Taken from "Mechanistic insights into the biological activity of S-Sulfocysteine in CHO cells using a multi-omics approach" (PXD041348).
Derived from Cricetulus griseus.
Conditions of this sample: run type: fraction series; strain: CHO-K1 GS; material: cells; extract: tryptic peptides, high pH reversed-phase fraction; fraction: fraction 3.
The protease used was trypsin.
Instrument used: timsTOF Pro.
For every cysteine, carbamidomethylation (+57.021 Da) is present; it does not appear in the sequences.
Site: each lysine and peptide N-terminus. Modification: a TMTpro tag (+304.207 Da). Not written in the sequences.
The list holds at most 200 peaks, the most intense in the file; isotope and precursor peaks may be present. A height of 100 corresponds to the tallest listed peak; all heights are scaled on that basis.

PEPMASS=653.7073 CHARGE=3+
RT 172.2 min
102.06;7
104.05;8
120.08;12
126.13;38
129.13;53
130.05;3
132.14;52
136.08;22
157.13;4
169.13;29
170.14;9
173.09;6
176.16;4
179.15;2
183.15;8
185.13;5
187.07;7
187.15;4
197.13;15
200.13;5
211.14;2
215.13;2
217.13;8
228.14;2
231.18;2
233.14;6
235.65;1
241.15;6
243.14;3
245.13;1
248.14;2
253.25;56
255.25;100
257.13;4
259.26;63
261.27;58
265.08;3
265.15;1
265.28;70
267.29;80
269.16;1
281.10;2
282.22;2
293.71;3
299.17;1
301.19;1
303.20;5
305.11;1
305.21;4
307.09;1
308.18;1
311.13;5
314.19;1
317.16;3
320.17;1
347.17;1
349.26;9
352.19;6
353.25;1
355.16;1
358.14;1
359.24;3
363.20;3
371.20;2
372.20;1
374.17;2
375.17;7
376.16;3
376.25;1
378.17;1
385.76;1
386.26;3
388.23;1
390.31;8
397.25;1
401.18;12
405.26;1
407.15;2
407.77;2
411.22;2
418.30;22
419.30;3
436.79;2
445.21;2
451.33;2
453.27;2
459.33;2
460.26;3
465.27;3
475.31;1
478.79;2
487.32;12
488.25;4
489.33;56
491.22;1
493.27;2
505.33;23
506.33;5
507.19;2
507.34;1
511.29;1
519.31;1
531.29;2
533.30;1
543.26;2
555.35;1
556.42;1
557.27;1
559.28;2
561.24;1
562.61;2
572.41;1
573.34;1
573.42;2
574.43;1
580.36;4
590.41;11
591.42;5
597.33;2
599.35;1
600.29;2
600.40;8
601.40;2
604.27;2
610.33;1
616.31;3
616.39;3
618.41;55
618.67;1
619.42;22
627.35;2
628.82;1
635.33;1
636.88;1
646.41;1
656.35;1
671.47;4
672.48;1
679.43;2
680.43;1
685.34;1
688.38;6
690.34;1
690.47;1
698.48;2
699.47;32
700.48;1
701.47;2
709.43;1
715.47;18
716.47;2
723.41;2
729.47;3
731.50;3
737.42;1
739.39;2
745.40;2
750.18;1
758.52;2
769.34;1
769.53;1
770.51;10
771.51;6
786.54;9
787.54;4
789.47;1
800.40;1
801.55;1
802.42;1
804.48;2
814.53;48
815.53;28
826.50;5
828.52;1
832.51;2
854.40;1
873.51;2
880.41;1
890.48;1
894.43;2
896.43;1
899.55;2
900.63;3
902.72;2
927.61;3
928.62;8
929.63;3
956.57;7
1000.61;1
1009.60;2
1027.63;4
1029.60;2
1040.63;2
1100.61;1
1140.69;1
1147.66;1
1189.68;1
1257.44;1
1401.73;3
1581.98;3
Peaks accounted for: 418.30 -> b1, 489.33 -> b2, 699.47 -> b4, 770.51 -> b5, 899.55 -> b6, 956.57 -> b7, 1140.69 -> b9, 1009.60 -> b8-18, 671.47 -> a4, 136.08 -> Y immonium, 305.21 -> tag ion, 126.13 -> reporter, 129.13 -> reporter, 132.14 -> reporter, 419.30 -> b1 M+1, 672.48 -> a4 M+1, 700.48 -> b4 M+1, 771.51 -> b5 M+1
Proposed sequence: IAPLAEGALPYNLAEL (confidence 60%)